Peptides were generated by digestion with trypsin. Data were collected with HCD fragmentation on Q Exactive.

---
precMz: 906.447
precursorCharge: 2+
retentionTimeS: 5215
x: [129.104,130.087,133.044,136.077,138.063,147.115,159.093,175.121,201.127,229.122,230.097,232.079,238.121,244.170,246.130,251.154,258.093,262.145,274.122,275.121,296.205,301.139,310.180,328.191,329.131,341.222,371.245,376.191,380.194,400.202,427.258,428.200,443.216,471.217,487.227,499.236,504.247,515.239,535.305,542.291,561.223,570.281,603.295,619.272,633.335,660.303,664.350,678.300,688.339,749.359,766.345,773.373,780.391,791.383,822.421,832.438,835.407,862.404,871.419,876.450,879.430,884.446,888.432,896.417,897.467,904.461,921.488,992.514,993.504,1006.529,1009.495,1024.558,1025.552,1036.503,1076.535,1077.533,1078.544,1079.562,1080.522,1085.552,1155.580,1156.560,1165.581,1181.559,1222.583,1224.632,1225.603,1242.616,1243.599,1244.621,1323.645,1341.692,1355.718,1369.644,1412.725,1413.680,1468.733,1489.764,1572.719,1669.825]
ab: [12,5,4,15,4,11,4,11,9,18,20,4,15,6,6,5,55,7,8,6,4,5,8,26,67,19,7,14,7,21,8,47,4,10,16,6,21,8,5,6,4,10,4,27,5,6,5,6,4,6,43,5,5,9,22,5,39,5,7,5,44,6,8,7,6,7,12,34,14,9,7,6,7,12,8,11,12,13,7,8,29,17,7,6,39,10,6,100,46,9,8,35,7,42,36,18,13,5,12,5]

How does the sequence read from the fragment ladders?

For precursor m/z 906.447 and charge 2+: neutral mass 1810.879 Da.

y ions in order from the C-terminus, measured from water plus a proton (19.018):
y1 147.115: +128.097 = K
y2 262.145: +115.030 = D
y3 376.191: +114.046 = N
y4 504.247: +128.056 = Q
y5 619.272: +115.025 = D
y6 766.345: +147.073 = F
y7 879.430: +113.085 = L/I
y8 992.514: +113.084 = L/I
y9 1155.580: +163.066 = Y
y10 1242.616: +87.036 = S
y11 1341.692: +99.076 = V
y12 1412.725: +71.033 = A
y14 1669.825: +257.100 = a gap that may be A + W, or C(+57.02) + P, or E + Q (this step gives no order)
Gap between the last y ion and the whole peptide (MH+): 142.06 = a mass that would fit A + A

These steps get as far as [gap 142.06][gap 257.100]AVSYLLFDQNDK, leaving the gaps open. I and L are not distinguished.

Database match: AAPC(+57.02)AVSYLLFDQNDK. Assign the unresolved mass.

142.06: AA, 142.074 by calculation
257.100: PC(+57.02), 257.083 by calculation
Its calculated mass is 1810.856 Da, and the precursor gives 1810.879.

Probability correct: 0.99
Peaks accounted for: 129.104 y1-H2O | 130.087 y1-NH3 | 133.044 Imm-C(cam) | 136.077 Imm-Y | 147.115 y1 | 262.145 y2 | 329.131 internal APC(+57.02) | 376.191 y3 | 428.200 internal PC(+57.02)AV | 487.227 y4-NH3 | 504.247 y4 | 570.281 b6 | 619.272 y5 | 678.300 internal PC(+57.02)AVSY | 766.345 y6 | 835.407 y14 2+ | 862.404 y7-NH3 | 879.430 y7 | 992.514 y8 | 1155.580 y9 | 1242.616 y10 | 1341.692 y11 | 1412.725 y12 | 1669.825 y14